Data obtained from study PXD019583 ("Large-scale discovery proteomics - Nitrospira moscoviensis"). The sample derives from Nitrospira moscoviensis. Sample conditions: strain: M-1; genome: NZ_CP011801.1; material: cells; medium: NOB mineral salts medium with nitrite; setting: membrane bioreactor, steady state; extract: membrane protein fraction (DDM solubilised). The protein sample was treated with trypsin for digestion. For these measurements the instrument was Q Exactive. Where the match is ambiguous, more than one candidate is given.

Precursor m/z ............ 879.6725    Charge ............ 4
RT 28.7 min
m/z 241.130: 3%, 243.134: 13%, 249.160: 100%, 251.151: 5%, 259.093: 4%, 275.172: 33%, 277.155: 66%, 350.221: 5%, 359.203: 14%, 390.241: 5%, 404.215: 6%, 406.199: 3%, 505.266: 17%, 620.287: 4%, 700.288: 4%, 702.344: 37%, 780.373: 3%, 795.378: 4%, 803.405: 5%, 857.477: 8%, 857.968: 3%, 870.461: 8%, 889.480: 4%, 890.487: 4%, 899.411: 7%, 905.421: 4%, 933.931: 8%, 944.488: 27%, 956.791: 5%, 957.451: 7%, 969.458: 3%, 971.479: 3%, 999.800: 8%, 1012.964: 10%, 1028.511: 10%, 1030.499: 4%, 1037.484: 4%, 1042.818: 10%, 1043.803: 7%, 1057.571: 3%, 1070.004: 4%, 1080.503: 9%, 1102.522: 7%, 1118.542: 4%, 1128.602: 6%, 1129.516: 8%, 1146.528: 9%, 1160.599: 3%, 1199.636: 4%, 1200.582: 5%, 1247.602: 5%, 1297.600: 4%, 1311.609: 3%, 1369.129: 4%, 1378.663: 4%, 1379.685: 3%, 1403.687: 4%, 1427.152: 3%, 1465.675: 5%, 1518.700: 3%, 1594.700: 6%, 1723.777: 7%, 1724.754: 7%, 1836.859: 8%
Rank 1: YLIEEGGIDRTMISAGGYADTRPVESNDTEAGK (prob. 0.99)
Calculated monoisotopic mass: 3514.6522 Da
Intensity explained: 62%
Bonds covered: 17 of 32
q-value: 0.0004
Source protein: OmpA-like domain-containing protein (NITMOv2_2507, A0A0K2GD97)
Observed mass: 3514.661 Da
Marked peaks: 249.160 = a(2); 277.155 = b(2); 702.344 = y(13) 2+; 275.172 = y(3); 505.266 = y(5); 243.134 = internal IE; 1042.818 = y(30) 3+; 1012.964 = y(20) 2+; 1080.503 = y(31) 3+; 1146.528 = y(11); 999.800 = y(29) 3+; 933.931 = y(18) 2+; 1129.516 = y(11)-NH3; 404.215 = y(4); 956.791 = y(28) 3+; 390.241 = b(3); 905.421 = y(17) 2+; 1378.663 = b(12); 795.378 = y(15) 2+; 620.287 = y(6); 259.093 = internal EE; 1403.687 = y(13); 1369.129 = y(26)-NH3 2+; 969.458 = y(19) 2+; 1518.700 = y(14)